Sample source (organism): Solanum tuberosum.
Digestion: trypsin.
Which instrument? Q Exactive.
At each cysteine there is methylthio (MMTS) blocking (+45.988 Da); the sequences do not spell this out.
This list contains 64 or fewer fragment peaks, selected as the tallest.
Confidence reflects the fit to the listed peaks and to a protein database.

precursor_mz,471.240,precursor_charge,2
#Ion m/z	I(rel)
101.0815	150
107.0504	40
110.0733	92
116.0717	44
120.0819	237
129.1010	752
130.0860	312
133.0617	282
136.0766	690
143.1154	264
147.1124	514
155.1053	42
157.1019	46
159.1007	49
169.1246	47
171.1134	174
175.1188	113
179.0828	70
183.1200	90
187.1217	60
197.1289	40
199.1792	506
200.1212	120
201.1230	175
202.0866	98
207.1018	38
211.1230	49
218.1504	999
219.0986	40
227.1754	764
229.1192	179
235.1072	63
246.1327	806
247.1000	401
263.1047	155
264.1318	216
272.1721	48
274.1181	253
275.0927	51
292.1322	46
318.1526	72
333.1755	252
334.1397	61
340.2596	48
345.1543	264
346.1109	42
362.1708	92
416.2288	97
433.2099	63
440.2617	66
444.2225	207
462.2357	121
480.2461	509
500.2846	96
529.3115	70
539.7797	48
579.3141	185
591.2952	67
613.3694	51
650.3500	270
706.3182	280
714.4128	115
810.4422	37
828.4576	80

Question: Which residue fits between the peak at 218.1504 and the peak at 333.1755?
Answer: Spacing 115.0251 -> aspartate (D), residue mass 115.0269.

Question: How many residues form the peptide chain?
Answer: It has 8 residues.

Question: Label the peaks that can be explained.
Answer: 120.08 is imm. F, 129.10 is y1-H2O, 130.09 is y1-NH3, 136.08 is imm. Y, 147.11 is y1, 171.11 is int. AV, 201.12 is y2-NH3, 218.15 is y2, 235.11 is int. YA, 263.10 is int. FD, 264.13 is a2, 274.12 is b2-H2O, 292.13 is b2, 333.18 is y3, 334.14 is int. FDA, 345.15 is b3-H2O, 362.17 is int. VFD, 433.21 is int. AVFD, 444.22 is b4-H2O, 462.24 is b4, 480.25 is y4, 579.31 is y5, 591.30 is b5-H2O, 650.35 is y6, 706.32 is b6-H2O

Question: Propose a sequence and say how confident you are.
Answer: QYAVFDAK, 99%

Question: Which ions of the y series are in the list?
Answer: y1, y2, y3, y4, y5 and y6.